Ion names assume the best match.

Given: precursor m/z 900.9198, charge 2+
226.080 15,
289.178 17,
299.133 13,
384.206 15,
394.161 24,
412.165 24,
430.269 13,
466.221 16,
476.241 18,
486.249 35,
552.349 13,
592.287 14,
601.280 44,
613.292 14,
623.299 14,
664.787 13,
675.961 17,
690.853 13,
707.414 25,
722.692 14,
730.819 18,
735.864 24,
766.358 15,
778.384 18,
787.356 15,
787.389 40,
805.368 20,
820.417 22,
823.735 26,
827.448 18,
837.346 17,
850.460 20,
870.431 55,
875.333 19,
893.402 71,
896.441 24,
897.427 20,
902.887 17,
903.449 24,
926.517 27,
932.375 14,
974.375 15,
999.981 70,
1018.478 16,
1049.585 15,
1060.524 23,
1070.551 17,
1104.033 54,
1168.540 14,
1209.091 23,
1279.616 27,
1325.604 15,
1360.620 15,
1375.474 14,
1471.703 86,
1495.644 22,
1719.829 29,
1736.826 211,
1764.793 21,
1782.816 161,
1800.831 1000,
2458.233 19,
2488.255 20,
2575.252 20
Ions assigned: 476.241 is y4 | 875.333 is y7 +M[Oxidation]D[Cation:Na]D | 974.375 is y8 +V | 486.249 is b4 | 601.280 is b5 +D | 827.448 is b7 +IL | 926.517 is b8 +V | 1325.604 is b11 +M[Oxidation]D[Cation:Na]D | 1495.644 is y13-CH4SO | 1800.831 is prec
Peptide matches: {"KLEDDILVM[Oxidation]DDQNSK and a sodium ion in place of a proton (+21.982 Da), position not fixed by the fragments": 0.40}

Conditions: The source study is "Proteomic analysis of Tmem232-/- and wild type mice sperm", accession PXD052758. The sample was taken from Mus musculus. Sample details: material: sperm from caudal epididymis; time: 8 weeks old; multiplexed genotypes: Tmem232 knockout and wild type. Proteolytic enzyme: trypsin. The peptides were measured on timsTOF Pro. Where isotope peaks gave a fragment's charge, it was converted to its singly charged m/z.